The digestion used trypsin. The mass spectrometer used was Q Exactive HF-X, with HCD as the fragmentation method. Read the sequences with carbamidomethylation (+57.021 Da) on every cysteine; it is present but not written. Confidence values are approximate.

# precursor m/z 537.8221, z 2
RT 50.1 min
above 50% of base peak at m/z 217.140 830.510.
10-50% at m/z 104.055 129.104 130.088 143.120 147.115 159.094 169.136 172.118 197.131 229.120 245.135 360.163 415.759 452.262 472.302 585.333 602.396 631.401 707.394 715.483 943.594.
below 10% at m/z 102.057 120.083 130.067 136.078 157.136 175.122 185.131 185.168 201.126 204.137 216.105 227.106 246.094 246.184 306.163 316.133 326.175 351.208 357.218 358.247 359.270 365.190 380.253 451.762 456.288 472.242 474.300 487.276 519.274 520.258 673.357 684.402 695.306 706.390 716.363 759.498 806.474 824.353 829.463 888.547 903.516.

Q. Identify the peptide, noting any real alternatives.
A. MIDLKDIVK
Confidence: 99%

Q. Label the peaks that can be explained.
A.
imm M: 104.06
y1-H2O: 129.10
y1-NH3: 130.09
y1: 147.12
int ID-CO: 201.13
a2: 217.14
int ID: 229.12
b2: 245.14
y2: 246.18
int DLK: 357.22
y6++: 358.25
y3: 359.27
b3: 360.16
y7++: 415.76
y4-H2O: 456.29
y8++: 472.30
y4: 474.30
y5: 602.40
y6: 715.48
b7: 829.46
y7: 830.51
y8: 943.59

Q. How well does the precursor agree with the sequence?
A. +13.2 ppm, based on a calculated m/z of 537.8150.